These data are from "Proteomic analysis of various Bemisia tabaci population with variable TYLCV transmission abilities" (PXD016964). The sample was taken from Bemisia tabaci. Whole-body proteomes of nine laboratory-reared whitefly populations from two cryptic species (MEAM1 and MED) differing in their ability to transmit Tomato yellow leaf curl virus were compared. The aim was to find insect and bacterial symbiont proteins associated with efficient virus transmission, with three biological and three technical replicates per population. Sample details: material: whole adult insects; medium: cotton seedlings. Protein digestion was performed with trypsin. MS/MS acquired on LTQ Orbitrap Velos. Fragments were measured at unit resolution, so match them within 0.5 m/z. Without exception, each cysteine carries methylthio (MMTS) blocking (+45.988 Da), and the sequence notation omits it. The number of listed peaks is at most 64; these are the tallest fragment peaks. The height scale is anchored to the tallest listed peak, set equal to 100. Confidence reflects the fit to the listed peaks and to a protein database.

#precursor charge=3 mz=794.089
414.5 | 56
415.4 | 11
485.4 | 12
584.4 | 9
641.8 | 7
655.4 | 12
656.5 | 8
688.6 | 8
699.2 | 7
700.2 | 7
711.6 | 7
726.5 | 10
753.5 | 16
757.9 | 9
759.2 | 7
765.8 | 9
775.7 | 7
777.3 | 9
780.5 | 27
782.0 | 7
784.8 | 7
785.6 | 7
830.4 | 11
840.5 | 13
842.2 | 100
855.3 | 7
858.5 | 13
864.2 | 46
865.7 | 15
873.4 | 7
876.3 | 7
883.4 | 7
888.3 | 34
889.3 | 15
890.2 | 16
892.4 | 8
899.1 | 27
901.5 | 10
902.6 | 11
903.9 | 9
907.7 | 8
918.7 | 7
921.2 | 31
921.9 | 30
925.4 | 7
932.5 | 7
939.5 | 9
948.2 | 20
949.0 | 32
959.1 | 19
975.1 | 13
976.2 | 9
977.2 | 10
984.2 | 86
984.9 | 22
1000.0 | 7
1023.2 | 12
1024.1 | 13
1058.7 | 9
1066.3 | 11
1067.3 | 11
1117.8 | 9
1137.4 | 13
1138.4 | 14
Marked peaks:
  414.5 y_4
  415.4 y_4 iso1
  485.4 y_5
  584.4 y_6
  655.4 y_7
  726.5 y_8
  899.1 b_19++
  939.5 y_20++ or b_20-H2O++
  984.2 b_21++
  1023.2 y_22++
  1058.7 y_23++ or y_11-NH3
  1066.3 b_11
  1117.8 b_24++
  1137.4 b_12
Top hit: TYAPAVSYAAAAPAVSYAAVAPAVK
Assignment confidence: 0.99
Alternative assignments: nothing close
Modifications: none | Formula: C111H170N26O32 | Matched intensity: 28% | Bonds covered: 9 of 24 | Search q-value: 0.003 | From protein: Cuticle protein (BEMITA_LOCUS4223, A0A9P0G4C0) | Neutral mass: 2379.245 Da | Order taken from the database: T1-A3, P4-A11, P13-Y17, P22-V24